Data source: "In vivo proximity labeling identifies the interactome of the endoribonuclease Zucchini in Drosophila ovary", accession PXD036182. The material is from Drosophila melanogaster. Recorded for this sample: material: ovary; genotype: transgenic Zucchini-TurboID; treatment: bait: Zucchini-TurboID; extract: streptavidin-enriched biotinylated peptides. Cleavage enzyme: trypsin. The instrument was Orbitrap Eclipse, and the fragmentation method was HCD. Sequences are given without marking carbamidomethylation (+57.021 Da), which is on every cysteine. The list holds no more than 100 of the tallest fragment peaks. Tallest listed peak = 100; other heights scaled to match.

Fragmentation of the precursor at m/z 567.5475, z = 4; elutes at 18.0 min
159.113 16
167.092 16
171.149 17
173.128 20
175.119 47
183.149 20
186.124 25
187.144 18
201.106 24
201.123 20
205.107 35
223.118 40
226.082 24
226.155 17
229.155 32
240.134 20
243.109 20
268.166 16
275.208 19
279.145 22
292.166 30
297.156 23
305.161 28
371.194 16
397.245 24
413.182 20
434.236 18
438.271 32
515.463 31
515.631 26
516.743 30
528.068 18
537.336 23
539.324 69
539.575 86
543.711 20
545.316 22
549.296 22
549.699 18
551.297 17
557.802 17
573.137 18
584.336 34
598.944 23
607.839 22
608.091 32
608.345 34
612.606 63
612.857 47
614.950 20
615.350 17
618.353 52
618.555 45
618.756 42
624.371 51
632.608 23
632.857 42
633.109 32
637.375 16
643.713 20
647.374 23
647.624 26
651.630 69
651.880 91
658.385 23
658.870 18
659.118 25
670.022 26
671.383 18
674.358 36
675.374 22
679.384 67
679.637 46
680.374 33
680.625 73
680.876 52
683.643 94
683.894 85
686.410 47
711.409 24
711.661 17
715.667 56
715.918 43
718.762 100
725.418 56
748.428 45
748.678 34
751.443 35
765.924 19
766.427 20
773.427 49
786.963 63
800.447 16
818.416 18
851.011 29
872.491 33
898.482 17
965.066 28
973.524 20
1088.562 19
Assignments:
- y6, 725.418
- y5, 624.371
- y7, 872.491
- y3, 438.271
- b2-17, 226.082
- y4, 537.336
- b2, 243.109
- y2, 275.208
- y9, 1088.562
- y15^2, 898.482
Leading candidate: NQQTTIEHKVDTFTSVYKK
Estimated confidence: probable, 90%
Modified residues: none
Calculated mass: 2266.1594 Da
Precursor mass error: +0.7 ppm
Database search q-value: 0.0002